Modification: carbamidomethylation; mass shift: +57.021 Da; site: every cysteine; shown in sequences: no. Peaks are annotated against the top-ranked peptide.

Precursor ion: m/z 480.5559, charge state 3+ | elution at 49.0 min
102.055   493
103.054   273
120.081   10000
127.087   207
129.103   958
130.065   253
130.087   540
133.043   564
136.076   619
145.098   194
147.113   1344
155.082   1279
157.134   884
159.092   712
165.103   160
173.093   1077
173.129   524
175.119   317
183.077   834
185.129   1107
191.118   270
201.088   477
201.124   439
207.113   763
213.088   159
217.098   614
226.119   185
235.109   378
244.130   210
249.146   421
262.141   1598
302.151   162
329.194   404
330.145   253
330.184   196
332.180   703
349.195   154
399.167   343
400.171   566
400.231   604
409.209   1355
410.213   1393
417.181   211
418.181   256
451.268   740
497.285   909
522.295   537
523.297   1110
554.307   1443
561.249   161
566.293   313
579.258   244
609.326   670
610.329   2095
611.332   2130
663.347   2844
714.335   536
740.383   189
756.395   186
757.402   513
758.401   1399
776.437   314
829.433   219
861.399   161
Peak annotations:
| m/z | ion |
|---|---|
| 175.119 | y1 +R |
| 329.194 | y3 +GP |
| 165.103 | y3^2 |
| 400.231 | y4 +A |
| 497.285 | y5 +P |
| 249.146 | y5^2 |
| 554.307 | y6 +G |
| 714.335 | y7 +C |
| 861.399 | y8 +F |
| 579.258 | b5 |
| 561.249 | b5-H2O |
| 226.119 | internal-GPA |
| 120.081 | Imm-F |
| 133.043 | Imm-C(cam) |
| 136.076 | Imm-Y |
| 159.092 | Imm-W |
Peptide: YGWTAFCGPAGPR
Reliability: high, 99%
Share of listed intensity explained: 34% | Cleavages seen: 7 of 12 | Residues the ladder does not order: Y1-A5, G11-P12

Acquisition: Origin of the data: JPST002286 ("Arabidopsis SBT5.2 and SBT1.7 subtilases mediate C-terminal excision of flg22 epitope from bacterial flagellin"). Proteins were proteolysed with trypsin. Instrument: Q Exactive (fragmentation by HCD).